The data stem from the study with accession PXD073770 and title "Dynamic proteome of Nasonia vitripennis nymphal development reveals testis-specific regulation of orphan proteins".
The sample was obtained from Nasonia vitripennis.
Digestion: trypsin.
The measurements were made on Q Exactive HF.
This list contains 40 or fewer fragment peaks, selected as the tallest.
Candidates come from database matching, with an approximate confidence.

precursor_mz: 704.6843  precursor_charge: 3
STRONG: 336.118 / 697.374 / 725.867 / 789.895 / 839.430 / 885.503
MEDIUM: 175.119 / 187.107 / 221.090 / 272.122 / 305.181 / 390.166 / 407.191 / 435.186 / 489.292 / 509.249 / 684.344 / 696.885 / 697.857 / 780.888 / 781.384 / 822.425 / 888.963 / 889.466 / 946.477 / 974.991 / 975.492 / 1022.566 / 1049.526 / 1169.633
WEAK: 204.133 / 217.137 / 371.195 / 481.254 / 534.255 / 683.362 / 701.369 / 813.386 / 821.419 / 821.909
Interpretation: YGDVVQGSYSLIEPDGTRR
Reliability: confident
Other contenders: none found
Theoretical neutral mass: 2111.0283 Da
Precursor mass error: +1.3 ppm
Backbone bonds with an ion: 9 of 18
From protein: Uncharacterized protein (100116929, A0A7M6UDT1)
Protein's organism: Nasonia vitripennis
Observed mass: 2111.031 Da
Assigned peaks:
175.119 → y1
489.292 → y4
701.369 → y6
725.867 → y13²⁺
789.895 → y14²⁺
839.430 → y15²⁺
888.963 → y16²⁺
946.477 → y17²⁺
974.991 → y18²⁺
221.090 → b2
336.118 → b3
435.186 → b4
534.255 → b5
683.362 → y6-H2O
684.344 → y6-NH3
813.386 → y7-NH3
407.191 → y7-NH3²⁺
780.888 → y14-H2O²⁺
781.384 → y14-NH3²⁺
272.122 → internal-GDV
889.466 → y16²⁺ isotope
975.492 → y18²⁺ isotope